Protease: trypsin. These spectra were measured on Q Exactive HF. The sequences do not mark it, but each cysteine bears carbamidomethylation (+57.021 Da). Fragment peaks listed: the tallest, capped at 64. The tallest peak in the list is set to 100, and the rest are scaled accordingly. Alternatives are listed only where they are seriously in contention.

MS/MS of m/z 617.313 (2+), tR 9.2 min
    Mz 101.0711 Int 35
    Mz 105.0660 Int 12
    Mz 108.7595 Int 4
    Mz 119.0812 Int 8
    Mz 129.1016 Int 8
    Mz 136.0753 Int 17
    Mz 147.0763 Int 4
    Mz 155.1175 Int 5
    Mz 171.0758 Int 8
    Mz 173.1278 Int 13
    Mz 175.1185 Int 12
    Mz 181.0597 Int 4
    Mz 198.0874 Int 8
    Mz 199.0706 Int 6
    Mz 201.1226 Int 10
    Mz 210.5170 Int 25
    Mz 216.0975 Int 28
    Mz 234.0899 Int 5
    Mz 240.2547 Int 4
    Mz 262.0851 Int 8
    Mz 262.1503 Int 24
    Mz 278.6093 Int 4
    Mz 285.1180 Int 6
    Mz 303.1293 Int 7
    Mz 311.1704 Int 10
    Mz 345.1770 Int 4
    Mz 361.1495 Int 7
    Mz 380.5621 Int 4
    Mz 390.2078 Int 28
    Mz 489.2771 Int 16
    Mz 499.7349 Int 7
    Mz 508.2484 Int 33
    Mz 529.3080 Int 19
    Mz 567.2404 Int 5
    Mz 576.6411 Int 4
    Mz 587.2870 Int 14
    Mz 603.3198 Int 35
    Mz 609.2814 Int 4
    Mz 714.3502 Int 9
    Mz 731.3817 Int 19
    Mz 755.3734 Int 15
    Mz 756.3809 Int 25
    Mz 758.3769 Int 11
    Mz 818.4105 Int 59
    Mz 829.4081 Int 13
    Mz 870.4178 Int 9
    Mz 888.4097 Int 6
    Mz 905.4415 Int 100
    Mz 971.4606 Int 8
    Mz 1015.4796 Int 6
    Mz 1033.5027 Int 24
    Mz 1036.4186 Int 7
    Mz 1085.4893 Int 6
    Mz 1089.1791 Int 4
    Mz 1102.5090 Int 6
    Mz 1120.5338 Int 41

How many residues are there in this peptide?
Length: 11 residues.

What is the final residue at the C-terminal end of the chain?
Residue: arginine (R).

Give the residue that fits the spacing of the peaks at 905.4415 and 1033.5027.
They sit 128.0612 apart, and that matches glutamine (Q) (residue mass 128.0586).

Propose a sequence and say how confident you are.
ISQSSQNVQSR
Probability: 99%

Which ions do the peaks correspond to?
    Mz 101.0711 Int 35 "Q immonium"
    Mz 105.0660 Int 12 "n/a"
    Mz 108.7595 Int 4 "n/a"
    Mz 119.0812 Int 8 "n/a"
    Mz 129.1016 Int 8 "n/a"
    Mz 136.0753 Int 17 "n/a"
    Mz 147.0763 Int 4 "n/a"
    Mz 155.1175 Int 5 "n/a"
    Mz 171.0758 Int 8 "n/a"
    Mz 173.1278 Int 13 "a2"
    Mz 175.1185 Int 12 "y1"
    Mz 181.0597 Int 4 "n/a"
    Mz 198.0874 Int 8 "int. SQ-H2O"
    Mz 199.0706 Int 6 "n/a"
    Mz 201.1226 Int 10 "b2"
    Mz 210.5170 Int 25 "n/a"
    Mz 216.0975 Int 28 "int. SQ"
    Mz 234.0899 Int 5 "n/a"
    Mz 240.2547 Int 4 "n/a"
    Mz 262.0851 Int 8 "n/a"
    Mz 262.1503 Int 24 "y2"
    Mz 278.6093 Int 4 "n/a"
    Mz 285.1180 Int 6 "int. SQS-H2O"
    Mz 303.1293 Int 7 "int. SQS"
    Mz 311.1704 Int 10 "b3-H2O"
    Mz 345.1770 Int 4 "n/a"
    Mz 361.1495 Int 7 "n/a"
    Mz 380.5621 Int 4 "n/a"
    Mz 390.2078 Int 28 "y3"
    Mz 489.2771 Int 16 "y4"
    Mz 499.7349 Int 7 "n/a"
    Mz 508.2484 Int 33 "y9-H2O²⁺"
    Mz 529.3080 Int 19 "n/a"
    Mz 567.2404 Int 5 "n/a"
    Mz 576.6411 Int 4 "n/a"
    Mz 587.2870 Int 14 "n/a"
    Mz 603.3198 Int 35 "y5"
    Mz 609.2814 Int 4 "n/a"
    Mz 714.3502 Int 9 "y6-NH3"
    Mz 731.3817 Int 19 "y6"
    Mz 755.3734 Int 15 "n/a"
    Mz 756.3809 Int 25 "n/a"
    Mz 758.3769 Int 11 "n/a"
    Mz 818.4105 Int 59 "y7"
    Mz 829.4081 Int 13 "n/a"
    Mz 870.4178 Int 9 "n/a"
    Mz 888.4097 Int 6 "y8-NH3"
    Mz 905.4415 Int 100 "y8"
    Mz 971.4606 Int 8 "n/a"
    Mz 1015.4796 Int 6 "n/a"
    Mz 1033.5027 Int 24 "y9"
    Mz 1036.4186 Int 7 "n/a"
    Mz 1085.4893 Int 6 "n/a"
    Mz 1089.1791 Int 4 "n/a"
    Mz 1102.5090 Int 6 "n/a"
    Mz 1120.5338 Int 41 "y10"